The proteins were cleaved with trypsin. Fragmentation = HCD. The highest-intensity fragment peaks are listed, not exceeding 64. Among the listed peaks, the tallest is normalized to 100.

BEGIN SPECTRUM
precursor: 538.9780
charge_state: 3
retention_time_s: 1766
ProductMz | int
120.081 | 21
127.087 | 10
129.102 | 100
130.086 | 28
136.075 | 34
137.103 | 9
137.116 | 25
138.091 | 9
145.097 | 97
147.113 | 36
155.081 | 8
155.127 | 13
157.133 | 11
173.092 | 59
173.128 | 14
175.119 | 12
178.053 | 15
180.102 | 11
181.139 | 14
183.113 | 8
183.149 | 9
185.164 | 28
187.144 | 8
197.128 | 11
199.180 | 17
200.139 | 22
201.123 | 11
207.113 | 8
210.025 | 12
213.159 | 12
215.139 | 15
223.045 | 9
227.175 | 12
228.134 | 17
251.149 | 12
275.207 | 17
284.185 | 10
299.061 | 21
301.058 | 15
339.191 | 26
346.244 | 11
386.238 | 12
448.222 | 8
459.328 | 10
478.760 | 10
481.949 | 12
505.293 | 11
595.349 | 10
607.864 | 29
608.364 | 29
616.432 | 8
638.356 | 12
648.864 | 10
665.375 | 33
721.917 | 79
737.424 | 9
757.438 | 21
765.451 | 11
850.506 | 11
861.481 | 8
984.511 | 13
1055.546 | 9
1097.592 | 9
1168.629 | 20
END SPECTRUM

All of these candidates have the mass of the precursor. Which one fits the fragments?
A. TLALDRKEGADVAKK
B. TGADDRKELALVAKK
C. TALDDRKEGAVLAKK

Select C (TALDDRKEGAVLAKK).

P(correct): 0.99
Annotation: 129.10 -> y1-H2O, 130.09 -> y1-NH3, 145.10 -> a2, 147.11 -> y1, 155.08 -> b2-H2O, 173.09 -> b2, 228.13 -> GAV internal, 275.21 -> y2, 346.24 -> y3, 459.33 -> y4, 505.29 -> y14^3, 607.86 -> y11^2, 608.36 -> y11^2 13C, 665.38 -> y12^2, 721.92 -> y13^2, 757.44 -> y14^2